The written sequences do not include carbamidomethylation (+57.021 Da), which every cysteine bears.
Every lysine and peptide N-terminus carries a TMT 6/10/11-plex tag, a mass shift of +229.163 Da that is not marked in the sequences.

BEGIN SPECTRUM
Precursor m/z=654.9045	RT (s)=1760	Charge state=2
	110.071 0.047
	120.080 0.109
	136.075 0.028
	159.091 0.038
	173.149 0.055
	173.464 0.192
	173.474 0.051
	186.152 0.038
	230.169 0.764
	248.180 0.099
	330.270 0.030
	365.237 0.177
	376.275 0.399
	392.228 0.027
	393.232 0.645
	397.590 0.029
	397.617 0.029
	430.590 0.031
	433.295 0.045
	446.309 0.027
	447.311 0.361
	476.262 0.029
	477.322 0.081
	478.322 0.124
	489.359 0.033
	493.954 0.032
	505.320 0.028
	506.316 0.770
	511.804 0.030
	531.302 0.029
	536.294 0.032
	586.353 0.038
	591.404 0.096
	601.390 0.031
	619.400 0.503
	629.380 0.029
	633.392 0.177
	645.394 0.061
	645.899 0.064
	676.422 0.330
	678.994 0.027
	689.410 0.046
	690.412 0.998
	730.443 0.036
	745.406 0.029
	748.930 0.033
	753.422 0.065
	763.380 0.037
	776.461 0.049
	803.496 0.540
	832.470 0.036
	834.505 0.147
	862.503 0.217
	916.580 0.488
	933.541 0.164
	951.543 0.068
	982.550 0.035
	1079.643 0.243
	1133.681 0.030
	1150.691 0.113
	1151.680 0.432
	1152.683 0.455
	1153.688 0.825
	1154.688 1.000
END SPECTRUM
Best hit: YLIGWAK
Probability correct: 0.99
Other contenders: none found
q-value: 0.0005
Protein match: Clavaminate synthase-like protein (CTHT_0054980, G0SBW0)
Species: Chaetomium thermophilum
Observed mass: 1307.794 Da
Order taken from the database: none
Ion assignments: {"690.412": "y4", "506.316": "b2", "230.169": "whole tag", "393.232": "b1", "803.496": "y5", "619.400": "b3", "916.580": "y6", "376.275": "y1", "447.311": "y2", "676.422": "b4", "862.503": "b5", "365.237": "a1", "633.392": "y3", "933.541": "b6", "834.505": "a5", "478.322": "a2", "591.404": "a3", "645.899": "parent-H2O++", "159.091": "immonium W", "601.390": "b3-H2O", "136.075": "immonium Y"}

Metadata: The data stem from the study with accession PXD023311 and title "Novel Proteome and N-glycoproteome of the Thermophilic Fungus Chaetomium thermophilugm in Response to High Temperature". Sample from Thermochaetoides thermophila. Sample conditions: strain: CGMCC 3.17990; material: mycelium; medium: CCM medium; time: 3 days growth; temperature: 30, 50 and 55 °C mixed in one TMT set; fraction: 18. Protease used: trypsin. Fragmentation was carried out by HCD, with Q Exactive Plus as the instrument.